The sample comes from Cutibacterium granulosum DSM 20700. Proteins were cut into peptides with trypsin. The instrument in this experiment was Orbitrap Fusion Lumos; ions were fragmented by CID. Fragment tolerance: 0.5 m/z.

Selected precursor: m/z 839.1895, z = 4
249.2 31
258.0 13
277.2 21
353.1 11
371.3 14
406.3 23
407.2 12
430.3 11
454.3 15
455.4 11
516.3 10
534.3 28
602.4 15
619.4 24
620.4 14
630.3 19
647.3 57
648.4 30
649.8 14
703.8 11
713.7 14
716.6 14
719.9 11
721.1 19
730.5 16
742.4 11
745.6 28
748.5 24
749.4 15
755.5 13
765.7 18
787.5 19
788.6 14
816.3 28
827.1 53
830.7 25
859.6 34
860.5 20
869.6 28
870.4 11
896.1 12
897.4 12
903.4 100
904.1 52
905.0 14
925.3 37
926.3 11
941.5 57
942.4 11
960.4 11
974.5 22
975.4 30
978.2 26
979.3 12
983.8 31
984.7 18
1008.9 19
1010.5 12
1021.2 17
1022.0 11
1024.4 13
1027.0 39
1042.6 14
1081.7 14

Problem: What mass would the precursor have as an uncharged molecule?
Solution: First m/z − 1.00728, then × 4: 3352.729 Da.

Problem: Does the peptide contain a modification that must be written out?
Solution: Nope.

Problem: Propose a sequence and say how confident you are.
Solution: YLEQLTEDTTLVVMSGHPLGLFPSRPEAPR
Reliability: confident, 99%

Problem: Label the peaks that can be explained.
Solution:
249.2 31 a_2
258.0 13 none
277.2 21 b_2
353.1 11 none
371.3 14 none
406.3 23 b_3
407.2 12 none
430.3 11 none
454.3 15 y_4-H2O
455.4 11 none
516.3 10 none
534.3 28 b_4
602.4 15 none
619.4 24 a_5
620.4 14 none
630.3 19 b_5-NH3
647.3 57 b_5
648.4 30 b_5 M+1
649.8 14 none
703.8 11 none
713.7 14 none
716.6 14 none
719.9 11 none
721.1 19 none
730.5 16 none
742.4 11 none
745.6 28 none
748.5 24 b_6
749.4 15 b_6 M+1
755.5 13 none
765.7 18 none
787.5 19 none
788.6 14 none
816.3 28 y_15++
827.1 53 none
830.7 25 none
859.6 34 y_16++
860.5 20 none
869.6 28 none
870.4 11 none
896.1 12 none
897.4 12 none
903.4 100 y_25+++
904.1 52 none
905.0 14 none
925.3 37 y_17++
926.3 11 none
941.5 57 none
942.4 11 none
960.4 11 none
974.5 22 b_8-H2O or y_18++
975.4 30 none
978.2 26 none
979.3 12 none
983.8 31 y_27+++
984.7 18 none
1008.9 19 none
1010.5 12 none
1021.2 17 none
1022.0 11 none
1024.4 13 y_19++
1027.0 39 none
1042.6 14 none
1081.7 14 none

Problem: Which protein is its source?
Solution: Urocanate hydratase (L860_00005, A0A9X5R1D3), residues 137 to 166 (shared; other genes: 1).

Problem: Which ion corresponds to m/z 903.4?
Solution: m/z 903.4 = y_25+++; the last 25 residues (TEDTTLVVMSGHPLGLFPSRPEAPR), charge 3+.

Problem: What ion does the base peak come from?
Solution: Identity of m/z 903.4: y_25+++ - the last 25 residues (TEDTTLVVMSGHPLGLFPSRPEAPR), charge 3+.

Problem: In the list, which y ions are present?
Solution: y15, y16, y17, y19, y25 and y27.